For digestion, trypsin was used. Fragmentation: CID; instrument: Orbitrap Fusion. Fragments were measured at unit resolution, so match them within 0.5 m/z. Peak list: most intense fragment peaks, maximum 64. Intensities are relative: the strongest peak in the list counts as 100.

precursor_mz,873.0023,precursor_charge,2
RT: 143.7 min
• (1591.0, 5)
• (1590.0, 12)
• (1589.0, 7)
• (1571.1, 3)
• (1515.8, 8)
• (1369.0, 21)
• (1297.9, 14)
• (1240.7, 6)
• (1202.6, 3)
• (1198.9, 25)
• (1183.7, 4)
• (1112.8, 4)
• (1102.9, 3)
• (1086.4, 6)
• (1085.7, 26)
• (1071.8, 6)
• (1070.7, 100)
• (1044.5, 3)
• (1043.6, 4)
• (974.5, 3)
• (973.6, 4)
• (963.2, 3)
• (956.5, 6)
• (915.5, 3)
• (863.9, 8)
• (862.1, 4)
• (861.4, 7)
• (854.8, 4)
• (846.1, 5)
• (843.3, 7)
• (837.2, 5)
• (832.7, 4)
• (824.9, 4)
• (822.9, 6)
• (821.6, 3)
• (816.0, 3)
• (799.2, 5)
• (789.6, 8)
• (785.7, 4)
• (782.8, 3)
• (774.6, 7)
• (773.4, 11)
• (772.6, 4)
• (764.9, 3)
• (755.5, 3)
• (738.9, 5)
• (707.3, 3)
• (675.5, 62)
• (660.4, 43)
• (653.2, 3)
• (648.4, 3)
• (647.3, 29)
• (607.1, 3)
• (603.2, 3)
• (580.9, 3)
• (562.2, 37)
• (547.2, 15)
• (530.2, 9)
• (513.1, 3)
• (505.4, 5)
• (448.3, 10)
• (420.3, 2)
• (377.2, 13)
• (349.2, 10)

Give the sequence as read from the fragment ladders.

Precursor neutral mass is 1743.990 Da (m/z 873.0023, charge state 2+).

y fragments, read from the C-terminus, starting with one water and one proton (19.018):
y? 547.2: +528.2 = a stretch of undetermined residues
y? 660.4: +113.2 = L/I
y? 789.6: +129.2 = E
y? 973.6: +184.0 = a gap that may be A + L/I, or P + S (this step gives no order)
y? 1070.7: +97.1 = P
y? 1183.7: +113.0 = L/I
y? 1240.7: +57.0 = G
y? 1297.9: +57.2 = G
y? 1369.0: +71.1 = A
Step from the final y ion to the whole peptide (MH+): 376.0 = F with the terminal +229.16

Reading from the N-terminal end, the b series starts at a proton (1.007):
b1 377.2: +376.2 = F with the terminal +229.16
b2 448.3: +71.1 = A
b3 505.4: +57.1 = G
b4 562.2: +56.8 = G
b5 675.5: +113.3 = L/I
b? 1085.7: +410.2 = a stretch of undetermined residues
b? 1198.9: +113.2 = L/I
b? 1571.1: +372.2 = a mass that would fit W + W
Between the last b ion and the whole peptide (MH+ - H2O): 155.9 = R

The steps fix [TMT6plex]-FAGGLP[gap 184.0]EL[gap 372.2]R, where a mass stands for residues that they leave open. L is written for L/I.

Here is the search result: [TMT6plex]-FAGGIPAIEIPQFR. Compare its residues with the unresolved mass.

The gap of 184.0 is AI, calculated 184.121.
The gap of 372.2 is PQF, calculated 372.180.
Whole peptide: calculated 1743.987 Da, measured 1743.990.

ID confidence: firm
Matched peaks: a1 = 349.2, b1 = 377.2, a2 = 420.3, b2 = 448.3, b3 = 505.4, y4-NH3 = 530.2, y4 = 547.2, b4 = 562.2, a5 = 647.3, y5 = 660.4, b5 = 675.5, y6 = 789.6, parent-H2O^2 = 863.9, y8 = 973.6, y9 = 1070.7, y9 isotope = 1071.8, b9 = 1085.7, y10 = 1183.7, b10 = 1198.9, y11 = 1240.7, y12 = 1297.9, y13 = 1369.0, b13 = 1571.1